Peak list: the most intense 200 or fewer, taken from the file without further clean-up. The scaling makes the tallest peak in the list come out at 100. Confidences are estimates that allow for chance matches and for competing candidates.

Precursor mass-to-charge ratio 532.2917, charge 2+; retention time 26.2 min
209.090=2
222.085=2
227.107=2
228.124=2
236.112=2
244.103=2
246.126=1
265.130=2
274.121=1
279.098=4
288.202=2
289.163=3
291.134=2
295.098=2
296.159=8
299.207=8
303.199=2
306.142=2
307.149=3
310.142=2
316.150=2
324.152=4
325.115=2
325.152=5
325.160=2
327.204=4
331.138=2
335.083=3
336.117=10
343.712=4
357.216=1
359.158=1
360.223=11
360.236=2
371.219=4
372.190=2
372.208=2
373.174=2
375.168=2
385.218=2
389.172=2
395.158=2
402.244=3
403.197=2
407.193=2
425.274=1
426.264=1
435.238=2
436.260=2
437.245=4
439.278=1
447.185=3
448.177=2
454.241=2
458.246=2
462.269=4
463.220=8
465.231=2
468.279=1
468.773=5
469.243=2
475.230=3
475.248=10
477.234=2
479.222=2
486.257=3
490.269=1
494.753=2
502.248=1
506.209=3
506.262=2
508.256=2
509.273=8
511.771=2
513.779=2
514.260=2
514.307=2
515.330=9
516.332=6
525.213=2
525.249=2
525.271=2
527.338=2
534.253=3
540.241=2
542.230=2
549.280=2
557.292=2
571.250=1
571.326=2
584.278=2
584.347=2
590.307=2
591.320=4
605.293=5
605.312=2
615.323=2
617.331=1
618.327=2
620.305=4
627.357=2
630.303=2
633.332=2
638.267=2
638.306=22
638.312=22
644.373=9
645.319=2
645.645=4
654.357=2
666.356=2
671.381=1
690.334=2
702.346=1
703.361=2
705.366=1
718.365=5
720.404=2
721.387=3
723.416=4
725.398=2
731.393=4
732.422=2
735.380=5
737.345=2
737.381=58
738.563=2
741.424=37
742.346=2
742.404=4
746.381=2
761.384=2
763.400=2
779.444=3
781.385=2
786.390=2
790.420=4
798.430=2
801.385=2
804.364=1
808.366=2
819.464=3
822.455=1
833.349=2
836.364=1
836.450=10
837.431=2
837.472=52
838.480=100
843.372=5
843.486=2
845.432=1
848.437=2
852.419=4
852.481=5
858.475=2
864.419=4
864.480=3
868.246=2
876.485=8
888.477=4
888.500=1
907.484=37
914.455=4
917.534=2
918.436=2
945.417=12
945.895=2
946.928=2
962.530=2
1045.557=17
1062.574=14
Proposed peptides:
1. GVAVVYDGVGK, very strong
Modified residues: none; Chemical formula: C48H78N12O15; Calculated mass: 1062.5710 Da; Precursor mass error: -2.0 ppm; Share of listed intensity explained: 23%; Bonds covered: 7 of 10; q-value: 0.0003; Protein: Quinone oxidoreductase (qor, A0A0H3CEK4); Location: 206-216; Taxon: Caulobacter vibrioides; Neutral mass: 1062.569 Da; Residues the ladder does not order: G1-V2, V9-K11
Explained peaks:
a4 299.207
y3 303.199
b4 327.204
int. YDG 336.117
y4 360.223
b5 426.264
y9++ 454.241
y5 475.248
int. VVYD 477.234
b6-H2O 571.326
y6-H2O 620.305
y6 638.312
y7 737.381
b8 761.384
y8 836.450
y9 907.484
Probable co-eluting peptide: EPPPELLNR, 2+, precursor 532.79. Ions: y2 289.163, b3 324.152, y3 402.244, y4 515.330, y5 644.373, y6 741.424, y7 838.480

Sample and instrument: The material is from Caulobacter vibrioides NA1000. Recorded for this sample: strain: NA1000; medium: PYE. The proteins underwent trypsin digestion. Instrument used: timsTOF Pro.